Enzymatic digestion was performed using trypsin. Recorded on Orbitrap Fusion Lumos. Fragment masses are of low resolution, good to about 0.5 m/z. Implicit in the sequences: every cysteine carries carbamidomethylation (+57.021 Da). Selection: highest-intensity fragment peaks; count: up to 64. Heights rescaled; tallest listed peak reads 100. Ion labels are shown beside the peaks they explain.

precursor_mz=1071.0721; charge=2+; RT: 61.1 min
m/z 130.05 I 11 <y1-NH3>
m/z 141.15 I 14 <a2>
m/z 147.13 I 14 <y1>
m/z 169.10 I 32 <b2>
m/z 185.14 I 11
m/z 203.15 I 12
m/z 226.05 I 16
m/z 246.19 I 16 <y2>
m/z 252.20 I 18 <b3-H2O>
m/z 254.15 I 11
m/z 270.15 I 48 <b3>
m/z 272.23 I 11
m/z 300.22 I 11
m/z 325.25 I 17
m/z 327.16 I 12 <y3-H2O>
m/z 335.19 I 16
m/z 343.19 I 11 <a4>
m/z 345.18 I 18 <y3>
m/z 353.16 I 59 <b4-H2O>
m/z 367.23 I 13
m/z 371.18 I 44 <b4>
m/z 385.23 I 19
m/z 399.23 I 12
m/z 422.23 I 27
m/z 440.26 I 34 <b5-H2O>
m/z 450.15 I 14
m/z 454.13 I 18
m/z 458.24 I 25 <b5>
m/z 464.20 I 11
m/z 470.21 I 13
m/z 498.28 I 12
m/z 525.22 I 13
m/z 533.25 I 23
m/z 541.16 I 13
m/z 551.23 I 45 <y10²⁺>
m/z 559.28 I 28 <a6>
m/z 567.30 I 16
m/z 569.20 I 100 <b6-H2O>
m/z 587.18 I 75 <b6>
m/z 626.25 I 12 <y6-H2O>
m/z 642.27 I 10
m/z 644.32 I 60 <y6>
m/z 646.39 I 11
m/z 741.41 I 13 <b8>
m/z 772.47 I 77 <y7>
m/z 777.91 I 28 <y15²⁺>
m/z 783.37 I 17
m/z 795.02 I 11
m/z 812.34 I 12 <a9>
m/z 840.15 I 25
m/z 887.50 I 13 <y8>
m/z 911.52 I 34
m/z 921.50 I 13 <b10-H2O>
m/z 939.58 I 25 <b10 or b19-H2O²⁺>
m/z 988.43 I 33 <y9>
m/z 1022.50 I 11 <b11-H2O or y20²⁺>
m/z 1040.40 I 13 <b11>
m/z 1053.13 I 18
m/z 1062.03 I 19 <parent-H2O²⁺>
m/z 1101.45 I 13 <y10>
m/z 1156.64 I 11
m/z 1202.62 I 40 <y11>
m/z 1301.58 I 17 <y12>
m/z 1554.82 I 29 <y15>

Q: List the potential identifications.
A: PATTSEPGVVTLTDKPSDVVK (0.99)

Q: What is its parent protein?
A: Uncharacterized protein (SPN3US_0169, G5DER2), residues 402 to 422.

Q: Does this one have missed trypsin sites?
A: No missed sites.